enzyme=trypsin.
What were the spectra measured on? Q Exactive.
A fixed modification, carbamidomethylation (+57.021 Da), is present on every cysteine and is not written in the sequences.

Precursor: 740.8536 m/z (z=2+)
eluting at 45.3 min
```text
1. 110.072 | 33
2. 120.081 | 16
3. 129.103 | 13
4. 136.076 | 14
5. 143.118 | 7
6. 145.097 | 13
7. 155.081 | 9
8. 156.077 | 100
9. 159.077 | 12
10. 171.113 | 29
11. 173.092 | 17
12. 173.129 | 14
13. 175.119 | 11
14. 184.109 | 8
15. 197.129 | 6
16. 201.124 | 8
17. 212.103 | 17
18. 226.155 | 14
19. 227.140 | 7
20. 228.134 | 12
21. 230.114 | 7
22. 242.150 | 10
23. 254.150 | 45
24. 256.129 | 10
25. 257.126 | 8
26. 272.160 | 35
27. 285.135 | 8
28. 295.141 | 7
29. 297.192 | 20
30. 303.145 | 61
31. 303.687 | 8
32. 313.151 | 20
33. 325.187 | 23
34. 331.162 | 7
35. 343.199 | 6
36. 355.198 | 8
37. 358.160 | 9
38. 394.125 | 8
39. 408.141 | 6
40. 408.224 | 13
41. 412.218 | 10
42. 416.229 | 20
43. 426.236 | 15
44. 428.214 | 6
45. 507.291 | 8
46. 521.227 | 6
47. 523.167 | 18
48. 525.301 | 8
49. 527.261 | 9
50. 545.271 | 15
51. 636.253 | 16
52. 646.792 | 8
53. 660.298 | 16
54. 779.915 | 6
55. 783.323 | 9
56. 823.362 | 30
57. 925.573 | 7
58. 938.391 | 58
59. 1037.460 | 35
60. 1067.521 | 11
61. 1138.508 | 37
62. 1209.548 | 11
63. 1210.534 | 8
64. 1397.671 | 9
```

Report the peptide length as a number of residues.
A total of 13 residues.

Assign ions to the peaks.
156.08 y1 +H; 303.15 y2 +F; 416.23 y3 +L; 545.27 y4 +E; 660.30 y5 +D; 823.36 y6 +Y; 938.39 y7 +D; 1037.46 y8 +V; 1138.51 y9 +T; 1209.55 y10 +A; 171.11 b2 +LG; 272.16 b3 +T; 343.20 b4 +A; 285.14 y2-H2O; 527.26 y4-H2O; 646.79 y11-H2O(2+); 254.15 b3-H2O; 325.19 b4-H2O; 426.24 b5-H2O; 525.30 b6-H2O; 143.12 a2; 145.10 internal-TA-CO; 155.08 internal-TA-H2O; 159.08 internal-GT; 173.09 internal-TA; 173.13 internal-TV-CO; 201.12 internal-TV; 212.10 internal-GTA-H2O; 230.11 internal-GTA; 331.16 internal-GTAT; 358.16 internal-DEL; 394.13 internal-DYD; 408.14 internal-YDE; 521.23 internal-YDEL; 523.17 internal-DYDE; 110.07 Imm-H; 120.08 Imm-F; 136.08 Imm-Y

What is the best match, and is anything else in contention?
LGTATVDYDELFH
ID confidence: secure

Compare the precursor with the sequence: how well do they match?
With a calculated m/z of 740.8514, the error comes to +3.0 ppm.

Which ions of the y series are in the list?
y1, y2, y3, y4, y5, y6, y7, y8, y9 and y10.

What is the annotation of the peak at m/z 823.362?
Ion: y6. m/z: 823.362. Corresponds to the last 6 residues (YDELFH), charge 1+.